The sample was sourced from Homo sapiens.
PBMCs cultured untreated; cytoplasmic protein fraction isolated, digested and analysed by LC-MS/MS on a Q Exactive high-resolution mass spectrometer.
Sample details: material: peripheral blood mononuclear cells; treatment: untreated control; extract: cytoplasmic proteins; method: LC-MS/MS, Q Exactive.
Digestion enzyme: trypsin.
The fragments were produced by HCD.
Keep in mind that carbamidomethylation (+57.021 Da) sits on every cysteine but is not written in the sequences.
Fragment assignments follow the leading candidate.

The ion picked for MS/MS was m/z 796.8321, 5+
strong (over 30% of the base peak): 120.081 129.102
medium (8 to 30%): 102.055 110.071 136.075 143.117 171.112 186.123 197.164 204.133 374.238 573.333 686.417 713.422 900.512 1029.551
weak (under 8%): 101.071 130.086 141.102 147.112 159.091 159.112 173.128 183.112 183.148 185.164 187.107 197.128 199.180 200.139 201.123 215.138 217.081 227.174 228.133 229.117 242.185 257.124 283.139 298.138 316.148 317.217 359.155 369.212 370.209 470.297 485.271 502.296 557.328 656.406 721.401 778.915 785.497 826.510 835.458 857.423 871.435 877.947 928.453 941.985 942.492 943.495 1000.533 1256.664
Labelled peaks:
- y(1), 147.112
- y(2), 204.133
- y(3), 317.217
- y(3)++, 159.112
- y(4), 374.238
- y(5), 502.296
- y(6), 573.333
- y(7), 686.417
- y(9), 900.512
- y(10), 1029.551
- y(14)++, 721.401
- y(15)++, 778.915
- y(16)++, 835.458
- y(18)++, 943.495
- b(2), 242.185
- b(4), 470.297
- b(5), 557.328
- b(7), 713.422
- b(16)++, 877.947
- b(17)++, 941.985
- y(1)-H2O, 129.102
- y(1)-NH3, 130.086
- y(2)-H2O, 186.123
- y(2)-NH3, 187.107
- y(5)-NH3, 485.271
- GIG internal, 228.133
- AQG internal, 257.124
- LDS-H2O internal, 298.138
- LDS internal, 316.148
- DSVG internal, 359.155
- IAQG internal, 370.209
- imm(Q), 101.071
- imm(E), 102.055
- b(17)++ iso1, 942.492
Top hit: KILDSVGIEADDDRLNKVISELN[Deamidated]GKNIEDVIAQGIGK
Estimated confidence: near certain
Modifications: deamidation on N23
Theoretical neutral mass: 3979.1114 Da
Source protein: Large ribosomal subunit protein P2 (RPLP2, P05387)
Protein positions: 25-61
Protein's organism: Homo sapiens
Precursor neutral mass: 3979.124 Da
Order not shown by the fragments: K1-I2, L3-D4, V6-G7, I8-N16, V18-I19, S20-E21, G24-I27, D29-V30